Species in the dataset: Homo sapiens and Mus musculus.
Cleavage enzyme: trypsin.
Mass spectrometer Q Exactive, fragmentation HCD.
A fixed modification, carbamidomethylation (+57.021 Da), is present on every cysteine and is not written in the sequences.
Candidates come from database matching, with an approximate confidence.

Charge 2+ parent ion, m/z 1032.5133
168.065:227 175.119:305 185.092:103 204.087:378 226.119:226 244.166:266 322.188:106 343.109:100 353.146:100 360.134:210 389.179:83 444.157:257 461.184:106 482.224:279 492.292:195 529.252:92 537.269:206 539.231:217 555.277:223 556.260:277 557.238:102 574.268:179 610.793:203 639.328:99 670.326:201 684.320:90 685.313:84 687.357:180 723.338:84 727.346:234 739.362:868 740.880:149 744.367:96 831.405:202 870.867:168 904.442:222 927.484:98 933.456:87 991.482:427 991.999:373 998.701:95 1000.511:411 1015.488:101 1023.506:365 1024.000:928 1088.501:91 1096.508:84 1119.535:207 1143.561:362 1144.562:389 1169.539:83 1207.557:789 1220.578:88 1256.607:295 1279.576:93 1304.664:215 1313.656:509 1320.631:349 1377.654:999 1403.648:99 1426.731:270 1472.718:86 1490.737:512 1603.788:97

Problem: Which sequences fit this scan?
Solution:
  QACTLLGISESHQM[Oxidation]GIFR (very likely)

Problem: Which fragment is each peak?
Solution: 175.119 -> y1 +R | 322.188 -> y2 +F | 492.292 -> y4 +GI | 639.328 -> y5 +M[Oxidation] | 904.442 -> y7 +HQ | 991.482 -> y8 +S | 1207.557 -> y10 +SE | 1320.631 -> y11 +I | 1377.654 -> y12 +G | 1490.737 -> y13 +L | 360.134 -> b3 +QAC | 461.184 -> b4 +T | 574.268 -> b5 +L | 687.357 -> b6 +L | 744.367 -> b7 +G | 927.484 -> y8-CH4SO | 1143.561 -> y10-CH4SO | 1313.656 -> y12-CH4SO | 1472.718 -> y13-H2O | 343.109 -> b3-NH3 | 444.157 -> b4-NH3 | 556.260 -> b5-H2O | 557.238 -> b5-NH3 | 670.326 -> b6-NH3 | 727.346 -> b7-NH3 | 1000.511 -> precursor-CH4SO 2+ | 1023.506 -> precursor-H2O 2+ | 1024.000 -> precursor-NH3 2+ | 1144.562 -> y10-CH4SO M+1

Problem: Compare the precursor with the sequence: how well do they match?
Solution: Compared with the calculated m/z (1032.5037), the error amounts to +9.3 ppm.

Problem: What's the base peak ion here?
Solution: m/z 1377.654 represents y12, namely the last 12 residues (GISESHQMGIFR), charge 1+.

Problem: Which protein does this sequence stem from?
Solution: Unconventional myosin-Va (MYO5A, Q9Y4I1, Homo sapiens), residues 310 to 327.